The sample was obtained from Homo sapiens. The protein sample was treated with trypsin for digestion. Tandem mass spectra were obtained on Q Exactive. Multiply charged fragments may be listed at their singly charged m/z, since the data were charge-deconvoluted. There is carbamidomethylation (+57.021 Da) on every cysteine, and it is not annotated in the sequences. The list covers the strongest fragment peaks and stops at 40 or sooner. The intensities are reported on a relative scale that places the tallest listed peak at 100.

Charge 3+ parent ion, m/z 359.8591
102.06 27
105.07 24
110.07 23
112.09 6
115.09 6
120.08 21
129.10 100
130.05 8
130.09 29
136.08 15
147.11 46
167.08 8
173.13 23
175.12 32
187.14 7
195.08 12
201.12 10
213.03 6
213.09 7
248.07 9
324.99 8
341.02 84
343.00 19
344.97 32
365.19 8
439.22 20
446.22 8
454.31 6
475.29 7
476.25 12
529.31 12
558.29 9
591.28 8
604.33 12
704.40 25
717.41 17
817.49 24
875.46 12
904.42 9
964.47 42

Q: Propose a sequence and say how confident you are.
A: ISCLEAEKK (99%)

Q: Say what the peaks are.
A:
102.06,immonium E
129.10,y1-H2O
130.09,y1-NH3
147.11,y1
173.13,a2
201.12,b2
439.22,y7 2+
475.29,y4
604.33,y5
717.41,y6
964.47,y8